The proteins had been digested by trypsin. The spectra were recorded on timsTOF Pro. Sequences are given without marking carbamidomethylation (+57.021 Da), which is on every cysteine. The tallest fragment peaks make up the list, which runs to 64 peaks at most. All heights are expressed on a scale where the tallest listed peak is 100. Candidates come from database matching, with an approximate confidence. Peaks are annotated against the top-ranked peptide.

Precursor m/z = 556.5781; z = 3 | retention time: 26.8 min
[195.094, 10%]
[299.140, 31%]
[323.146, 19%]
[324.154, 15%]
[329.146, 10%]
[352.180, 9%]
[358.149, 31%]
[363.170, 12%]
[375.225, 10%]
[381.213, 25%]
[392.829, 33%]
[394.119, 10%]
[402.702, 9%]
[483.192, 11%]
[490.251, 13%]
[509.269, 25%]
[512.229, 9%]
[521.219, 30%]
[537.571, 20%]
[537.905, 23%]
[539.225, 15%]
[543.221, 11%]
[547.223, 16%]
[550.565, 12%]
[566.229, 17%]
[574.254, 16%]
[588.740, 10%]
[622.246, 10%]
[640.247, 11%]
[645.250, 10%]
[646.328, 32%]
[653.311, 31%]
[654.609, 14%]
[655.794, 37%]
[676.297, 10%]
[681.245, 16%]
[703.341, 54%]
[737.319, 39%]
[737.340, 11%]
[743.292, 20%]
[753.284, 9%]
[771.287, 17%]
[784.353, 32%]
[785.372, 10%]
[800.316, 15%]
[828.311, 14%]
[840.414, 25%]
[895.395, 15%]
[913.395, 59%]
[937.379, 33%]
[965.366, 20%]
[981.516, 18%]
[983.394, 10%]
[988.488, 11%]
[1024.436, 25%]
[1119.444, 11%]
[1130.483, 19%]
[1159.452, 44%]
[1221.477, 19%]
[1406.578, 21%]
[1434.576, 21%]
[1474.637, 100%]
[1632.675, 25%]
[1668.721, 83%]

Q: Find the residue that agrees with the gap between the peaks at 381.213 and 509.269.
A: A difference of 128.056 is observed; it matches glutamine (Q), residue mass 128.059.

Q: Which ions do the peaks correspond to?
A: y3 381.213, y4 509.269, y5 646.328, y6 703.341, y6^2+ 352.180, y7 840.414, y9^2+ 574.254, y10^2+ 655.794, y11^2+ 737.319, y12^3+ 537.571, b3 358.149, b4 521.219, b5 681.245, b6 828.311, b7 965.366, b7^2+ 483.192, b9 1159.452, b11 1434.576, y9-NH3 1130.483, a6 800.316, a7 937.379, a11 1406.578, parent-H2O^3+ 550.565, int. GHQ 323.146, y12^3+ M+1 537.905

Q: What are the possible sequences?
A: GHYYCFHGHQFSK
Assignment confidence: 99%